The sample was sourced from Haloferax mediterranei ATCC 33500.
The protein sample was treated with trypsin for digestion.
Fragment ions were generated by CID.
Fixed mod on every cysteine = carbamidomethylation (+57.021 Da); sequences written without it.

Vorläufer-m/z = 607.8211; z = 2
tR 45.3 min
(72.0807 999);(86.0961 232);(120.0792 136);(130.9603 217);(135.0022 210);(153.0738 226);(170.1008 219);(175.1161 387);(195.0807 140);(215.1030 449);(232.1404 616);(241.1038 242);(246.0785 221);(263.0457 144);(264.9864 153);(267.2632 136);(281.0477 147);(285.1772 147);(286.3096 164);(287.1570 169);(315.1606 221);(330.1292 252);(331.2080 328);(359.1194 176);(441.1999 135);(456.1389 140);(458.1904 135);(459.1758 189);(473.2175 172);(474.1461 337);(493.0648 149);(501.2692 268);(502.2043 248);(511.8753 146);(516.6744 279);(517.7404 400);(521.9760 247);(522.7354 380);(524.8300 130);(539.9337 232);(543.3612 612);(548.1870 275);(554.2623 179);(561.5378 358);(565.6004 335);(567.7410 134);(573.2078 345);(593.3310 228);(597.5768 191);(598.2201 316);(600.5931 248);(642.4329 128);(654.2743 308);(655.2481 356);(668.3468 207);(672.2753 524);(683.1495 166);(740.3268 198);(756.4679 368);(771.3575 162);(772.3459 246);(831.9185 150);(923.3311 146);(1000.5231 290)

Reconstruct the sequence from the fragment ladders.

Taking the precursor at m/z 607.8211 with its charge of 2+, we get a neutral mass of 1213.628 Da.

The y ions, taken from the C-terminus, build up from water plus a proton (19.018):
y1 175.1161: +156.0983 = R
y2 232.1404: +57.0243 = G
y3 331.2080: +99.0676 = V
y5 543.3612: +212.1532 = perhaps L/I + V (order unknown)
y6 642.4329: +99.0717 = V
y7 756.4679: +114.0350 = N
y9 1000.5231: +244.0552 = perhaps D + E (order unknown)
The gap from the last y ion to the whole peptide (MH+) is 214.11, which corresponds to perhaps D + V, or L/I + T (order unknown)

b-ion ladder, read starting at the N-terminus, from a single proton (1.007):
b2 215.1030: +214.0957 = perhaps D + V (order unknown)
b3 330.1292: +115.0262 = D
b4 459.1758: +129.0466 = E
b5 573.2078: +114.0320 = N
b6 672.2753: +99.0675 = V
b7 771.3575: +99.0822 = V

Joining the ladders at b 771.3575 and y 331.2080: 113.08 = L/I

The steps fix [214.0957]DENVVLVGR, where a mass stands for residues that they leave open. Mass does not tell L from I, so L stands for either.

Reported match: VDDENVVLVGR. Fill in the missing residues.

Gap 214.0957 -> VD (214.095)
Peptide mass: 1213.630 Da (calculated).

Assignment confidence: almost certain
Peak assignments: immonium V (72.08) | immonium L/I (86.10) | y1+ (175.12) | b2+ (215.10) | y2+ (232.14) | b3+ (330.13) | y3+ (331.21) | internal DEN (359.12) | internal DENV (458.19) | b4+ (459.18) | internal DDEN (474.15) | y5+ (543.36) | b5+ (573.21) | y6+ (642.43) | b6-H2O+ (654.27) | b6-NH3+ (655.25) | b6+ (672.28) | y7+ (756.47) | b7+ (771.36) | y9+ (1000.52)